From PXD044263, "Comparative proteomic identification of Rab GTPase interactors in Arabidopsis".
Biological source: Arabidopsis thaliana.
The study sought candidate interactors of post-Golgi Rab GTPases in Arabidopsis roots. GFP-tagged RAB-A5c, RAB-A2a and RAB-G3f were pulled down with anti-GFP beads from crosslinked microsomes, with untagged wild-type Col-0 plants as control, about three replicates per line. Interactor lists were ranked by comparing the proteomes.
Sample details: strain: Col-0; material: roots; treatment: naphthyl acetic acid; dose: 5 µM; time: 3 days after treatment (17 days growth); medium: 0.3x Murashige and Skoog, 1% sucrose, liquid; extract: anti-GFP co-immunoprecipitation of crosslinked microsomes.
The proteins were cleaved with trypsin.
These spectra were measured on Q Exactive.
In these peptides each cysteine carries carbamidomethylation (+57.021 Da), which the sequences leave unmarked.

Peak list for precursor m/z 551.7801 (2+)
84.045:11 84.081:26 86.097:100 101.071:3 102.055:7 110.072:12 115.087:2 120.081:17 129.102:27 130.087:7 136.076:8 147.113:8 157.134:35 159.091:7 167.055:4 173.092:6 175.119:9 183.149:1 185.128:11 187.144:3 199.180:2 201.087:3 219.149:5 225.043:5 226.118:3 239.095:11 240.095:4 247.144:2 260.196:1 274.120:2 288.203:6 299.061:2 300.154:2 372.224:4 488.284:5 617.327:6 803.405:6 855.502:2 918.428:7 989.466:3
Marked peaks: 86.097 = Imm-L/I; 157.134 = a2+; 84.045 = Imm-E-H2O; 185.128 = b2+; 175.119 = y1+; 102.055 = Imm-E; 918.428 = y7+; 159.091 = Imm-W; 288.203 = y2+; 803.405 = y6+; 617.327 = y5+; 173.092 = internal EA-CO; 488.284 = y4+; 989.466 = y8+; 201.087 = internal EA; 300.154 = b3+
Call: LADWEAELR
Certainty: very strong, 99%
Modifications: none; Formula: C49H75N13O16; Theoretical neutral mass: 1101.5455 Da; Backbone bonds with an ion: 7 of 8; Observed mass: 1101.546 Da; Order not fixed by the main ion series: A6-E7